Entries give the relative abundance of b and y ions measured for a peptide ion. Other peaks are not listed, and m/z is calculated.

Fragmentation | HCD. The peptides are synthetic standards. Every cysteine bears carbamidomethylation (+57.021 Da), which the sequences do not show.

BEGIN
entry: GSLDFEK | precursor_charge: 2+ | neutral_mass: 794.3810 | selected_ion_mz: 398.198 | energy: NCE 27
m/z  intensité  attribution
145.06  303  b2
147.11  201  y1
258.14  143  b3
269.63  1  y4²⁺
276.16  174  y2
326.17  114  y5²⁺
369.69  39  y6²⁺
373.17  13  b4
423.22  396  y3
520.24  36  b5
538.25  1000  y4
649.28  2  b6
651.33  593  y5
738.37  12  y6
END

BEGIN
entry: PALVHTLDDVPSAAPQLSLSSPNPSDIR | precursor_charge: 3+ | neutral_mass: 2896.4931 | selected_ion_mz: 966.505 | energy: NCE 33
m/z  intensité  attribution
169.10  113  b2
175.12  184  y1
282.18  33  b3
288.20  913  y2
403.23  34  y3
481.75  91  b9²⁺
518.31  31  b5
531.28  116  b10²⁺
579.81  59  b11²⁺
587.31  279  y5
619.36  93  b6
623.33  83  b12²⁺
658.85  76  b13²⁺
694.36  97  b14²⁺
701.36  67  y6
707.37  40  y13²⁺
732.44  108  b7
755.90  204  y14²⁺
798.41  982  y7
847.47  69  b8
863.46  77  b17²⁺
885.44  601  y8
962.49  341  b9
972.47  1000  y9
1061.56  861  b10
1085.56  411  y10
1172.59  682  y11
1245.65  67  b12
1285.67  315  y12
1316.68  186  b13
1387.72  732  b14
1413.73  91  y13
1510.79  340  y14
END

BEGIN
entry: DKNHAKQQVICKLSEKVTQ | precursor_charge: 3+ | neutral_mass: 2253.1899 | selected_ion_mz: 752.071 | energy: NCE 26
m/z  intensité  attribution
147.08  1000  y1
244.13  755  b2
248.12  749  b4²⁺
248.12  749  y2
358.17  59  b3
475.29  86  y4
475.74  134  b8²⁺
495.23  154  b4
525.28  416  b9²⁺
546.79  137  y9²⁺
566.27  165  b5
581.82  329  b10²⁺
603.33  73  y10²⁺
604.33  148  y5
661.84  237  b11²⁺
691.36  324  y6
694.36  299  b6
725.88  367  b12²⁺
782.42  321  b13²⁺
804.45  253  y7
825.94  150  b14²⁺
844.97  142  y14²⁺
880.49  226  y15²⁺
890.46  120  b15²⁺
932.54  172  y8
949.02  239  y16²⁺
954.51  300  b16²⁺
1004.04  527  b17²⁺
1092.57  274  y9
END

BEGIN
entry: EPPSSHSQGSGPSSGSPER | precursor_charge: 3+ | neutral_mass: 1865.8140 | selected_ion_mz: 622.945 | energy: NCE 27
m/z  intensité  attribution
175.12  14  y1
227.10  317  b2
318.14  10  b6²⁺
401.21  23  y3
408.70  88  y8²⁺
425.69  14  b8²⁺
437.21  44  y9²⁺
488.25  16  y4
497.71  25  b10²⁺
498.22  14  b5
526.23  36  b11²⁺
545.27  56  y5
616.78  15  y13²⁺
618.27  15  b13²⁺
632.30  62  y6
635.28  15  b6
685.31  29  y14²⁺
719.33  36  y7
728.82  15  y15²⁺
772.34  13  y16²⁺
816.38  52  y8
820.87  1000  y17²⁺
873.41  37  y9
960.44  16  y10
1017.46  45  y11
1051.44  20  b11
1145.52  10  y12
1232.55  12  y13
END

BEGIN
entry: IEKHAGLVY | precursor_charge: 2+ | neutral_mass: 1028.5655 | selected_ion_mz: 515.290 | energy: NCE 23
m/z  intensité  attribution
182.08  319  y1
243.13  97  b2
281.15  152  y2
375.22  58  b7²⁺
394.23  48  y7²⁺
424.75  1000  b8²⁺
458.75  43  y8²⁺
579.32  41  b5
636.35  30  b6
659.35  33  y6
749.43  216  b7
787.45  157  y7
848.50  227  b8
916.49  78  y8
END

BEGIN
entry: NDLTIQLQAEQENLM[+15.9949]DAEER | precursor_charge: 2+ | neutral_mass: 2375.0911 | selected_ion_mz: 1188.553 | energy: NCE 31
m/z  intensité  attribution
175.12  370  y1
230.08  458  b2
304.16  300  y2
343.16  772  b3
433.20  193  y3
444.21  743  b4
504.24  609  y4
619.27  269  y5
685.35  250  b6
766.30  247  y6
798.44  192  b7
879.39  234  y7
926.49  219  b8
993.43  481  y8
1122.47  415  y9
1250.53  651  y10
1379.57  594  y11
1450.61  1000  y12
1578.67  851  y13
1691.75  495  y14
1819.81  488  y15
END

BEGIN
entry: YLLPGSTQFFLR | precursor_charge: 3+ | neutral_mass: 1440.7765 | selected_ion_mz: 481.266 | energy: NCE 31
m/z  intensité  attribution
175.12  616  y1
277.15  667  b2
288.20  237  y2
435.27  529  y3
478.25  87  y8²⁺
526.78  121  y9²⁺
582.34  1000  y4
710.40  209  y5
955.50  85  y8
END

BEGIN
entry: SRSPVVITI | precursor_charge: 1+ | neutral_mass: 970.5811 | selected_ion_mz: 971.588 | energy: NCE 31
m/z  intensité  attribution
244.14  825  b2
331.17  1000  b3
527.29  408  b5
626.36  371  b6
641.42  273  y6
739.45  541  b7
840.49  823  b8
END